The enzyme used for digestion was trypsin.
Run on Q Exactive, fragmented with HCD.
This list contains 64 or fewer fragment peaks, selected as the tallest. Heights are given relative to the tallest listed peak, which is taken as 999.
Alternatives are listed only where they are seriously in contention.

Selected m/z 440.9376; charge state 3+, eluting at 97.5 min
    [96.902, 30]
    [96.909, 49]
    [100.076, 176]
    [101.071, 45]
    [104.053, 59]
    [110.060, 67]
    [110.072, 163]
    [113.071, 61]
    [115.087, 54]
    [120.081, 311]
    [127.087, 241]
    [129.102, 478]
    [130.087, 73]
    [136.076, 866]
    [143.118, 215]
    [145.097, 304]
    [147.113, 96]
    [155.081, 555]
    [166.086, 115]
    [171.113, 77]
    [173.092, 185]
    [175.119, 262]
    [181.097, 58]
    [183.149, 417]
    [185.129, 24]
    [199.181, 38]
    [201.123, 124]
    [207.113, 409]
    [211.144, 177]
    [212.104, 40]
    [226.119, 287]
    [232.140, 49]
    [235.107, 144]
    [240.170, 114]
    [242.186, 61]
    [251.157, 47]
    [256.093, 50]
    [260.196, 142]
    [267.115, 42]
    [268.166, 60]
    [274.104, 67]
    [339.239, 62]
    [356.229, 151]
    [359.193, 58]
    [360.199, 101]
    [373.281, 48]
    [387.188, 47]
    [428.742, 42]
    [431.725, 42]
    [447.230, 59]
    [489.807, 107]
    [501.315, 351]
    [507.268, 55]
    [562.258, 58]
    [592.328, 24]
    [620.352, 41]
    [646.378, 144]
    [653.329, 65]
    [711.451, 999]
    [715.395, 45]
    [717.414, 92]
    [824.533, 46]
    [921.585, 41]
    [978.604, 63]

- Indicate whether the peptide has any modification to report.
  No, none to report.

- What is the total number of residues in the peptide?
  13 amino acid residues.

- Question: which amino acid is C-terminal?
  Arginine, R.

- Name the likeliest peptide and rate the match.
  1) ATAVGPIPLPTKR: firm

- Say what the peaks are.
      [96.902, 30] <?>
    [96.909, 49] <?>
    [100.076, 176] <?>
    [101.071, 45] <?>
    [104.053, 59] <?>
    [110.060, 67] <?>
    [110.072, 163] <?>
    [113.071, 61] <?>
    [115.087, 54] <?>
    [120.081, 311] <?>
    [127.087, 241] <?>
    [129.102, 478] <?>
    [130.087, 73] <?>
    [136.076, 866] <?>
    [143.118, 215] <?>
    [145.097, 304] <a2>
    [147.113, 96] <?>
    [155.081, 555] <b2-H2O>
    [166.086, 115] <?>
    [171.113, 77] <?>
    [173.092, 185] <b2>
    [175.119, 262] <y1>
    [181.097, 58] <?>
    [183.149, 417] <?>
    [185.129, 24] <?>
    [199.181, 38] <?>
    [201.123, 124] <?>
    [207.113, 409] <?>
    [211.144, 177] <?>
    [212.104, 40] <?>
    [226.119, 287] <b3-H2O>
    [232.140, 49] <?>
    [235.107, 144] <?>
    [240.170, 114] <?>
    [242.186, 61] <?>
    [251.157, 47] <y4^2+>
    [256.093, 50] <?>
    [260.196, 142] <?>
    [267.115, 42] <?>
    [268.166, 60] <int(GPI)>
    [274.104, 67] <?>
    [339.239, 62] <?>
    [356.229, 151] <y6^2+>
    [359.193, 58] <?>
    [360.199, 101] <?>
    [373.281, 48] <?>
    [387.188, 47] <?>
    [428.742, 42] <?>
    [431.725, 42] <?>
    [447.230, 59] <?>
    [489.807, 107] <y9^2+>
    [501.315, 351] <y4>
    [507.268, 55] <?>
    [562.258, 58] <?>
    [592.328, 24] <?>
    [620.352, 41] <?>
    [646.378, 144] <?>
    [653.329, 65] <?>
    [711.451, 999] <y6>
    [715.395, 45] <?>
    [717.414, 92] <?>
    [824.533, 46] <y7>
    [921.585, 41] <y8>
    [978.604, 63] <y9>